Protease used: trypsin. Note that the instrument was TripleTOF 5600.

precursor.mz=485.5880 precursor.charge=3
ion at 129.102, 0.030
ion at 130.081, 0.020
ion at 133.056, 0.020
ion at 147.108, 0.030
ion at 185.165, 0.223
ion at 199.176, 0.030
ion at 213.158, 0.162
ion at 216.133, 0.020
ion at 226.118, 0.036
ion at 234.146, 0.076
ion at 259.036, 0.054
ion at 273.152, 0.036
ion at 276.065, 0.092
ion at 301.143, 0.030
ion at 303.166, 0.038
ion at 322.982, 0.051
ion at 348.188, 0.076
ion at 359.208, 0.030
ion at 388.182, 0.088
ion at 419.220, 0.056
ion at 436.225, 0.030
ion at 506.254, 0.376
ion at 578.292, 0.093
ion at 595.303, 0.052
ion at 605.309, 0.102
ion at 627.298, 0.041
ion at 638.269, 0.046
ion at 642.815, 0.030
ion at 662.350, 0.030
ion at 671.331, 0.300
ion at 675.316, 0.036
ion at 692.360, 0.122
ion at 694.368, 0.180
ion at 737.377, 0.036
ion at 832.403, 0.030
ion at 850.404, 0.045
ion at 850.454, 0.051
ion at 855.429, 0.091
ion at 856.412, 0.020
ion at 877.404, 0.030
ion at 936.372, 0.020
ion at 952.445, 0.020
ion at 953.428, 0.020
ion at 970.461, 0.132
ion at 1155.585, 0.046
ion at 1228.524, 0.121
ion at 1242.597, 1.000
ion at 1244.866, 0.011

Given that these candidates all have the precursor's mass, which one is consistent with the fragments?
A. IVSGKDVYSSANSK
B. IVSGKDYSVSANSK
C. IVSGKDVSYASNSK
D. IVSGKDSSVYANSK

(B)
Ion types: b and y; matched: 11 for A, 13 for B, 10 for C and 10 for D.

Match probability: 99%
What each peak is:
* 234.146 = y2
* 348.188 = y3
* 419.220 = y4
* 506.254 = y5
* 303.166 = y6++
* 692.360 = y7
* 855.429 = y8
* 970.461 = y9
* 1155.585 = y11
* 578.292 = y11++
* 1242.597 = y12
* 671.331 = y13++
* 213.158 = b2
* 129.102 = y1-H2O
* 216.133 = y2-H2O
* 952.445 = y9-H2O
* 953.428 = y9-NH3
* 185.165 = a2
* 388.182 = int. SGKD